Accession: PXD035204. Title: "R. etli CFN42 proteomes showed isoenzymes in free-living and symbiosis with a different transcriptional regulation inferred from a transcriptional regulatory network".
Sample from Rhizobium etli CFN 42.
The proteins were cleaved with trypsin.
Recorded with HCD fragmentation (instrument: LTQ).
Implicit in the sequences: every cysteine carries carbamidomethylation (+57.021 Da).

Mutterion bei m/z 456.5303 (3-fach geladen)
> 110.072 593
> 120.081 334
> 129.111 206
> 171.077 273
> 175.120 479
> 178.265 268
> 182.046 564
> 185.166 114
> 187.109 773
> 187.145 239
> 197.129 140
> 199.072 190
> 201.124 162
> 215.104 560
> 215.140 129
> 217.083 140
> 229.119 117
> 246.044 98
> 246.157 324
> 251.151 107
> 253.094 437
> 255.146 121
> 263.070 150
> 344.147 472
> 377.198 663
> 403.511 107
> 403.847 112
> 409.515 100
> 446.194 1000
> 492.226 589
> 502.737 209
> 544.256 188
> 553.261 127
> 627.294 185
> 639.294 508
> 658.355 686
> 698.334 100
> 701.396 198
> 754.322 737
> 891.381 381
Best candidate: DM(ox)TIHDFDMAR (0.99)
Modified residues: oxidation on M2
Formula: C56H86N16O20S2
Theoretical neutral mass: 1366.5646 Da
Share of listed intensity explained: 58%
Protein match: Myo-inositol 2-dehydrogenase protein (idhA, Q2K5F0)
Position in protein: 170-180
Neutral mass: 1366.569 Da
Ion assignments: y7^2 446.19, y6 754.32, y3 377.20, immonium H 110.07, y4 492.23, y5 639.29, y1 175.12, int HD 253.09, y7 891.38, immonium F 120.08, y2 246.16, int TI-CO 187.15, y8^2 502.74, b2-CH4SO 199.07, y9-H2O^2 544.26, b2 263.07, int TI-H2O 197.13, int TI 215.14, y9^2 553.26, int IH 251.15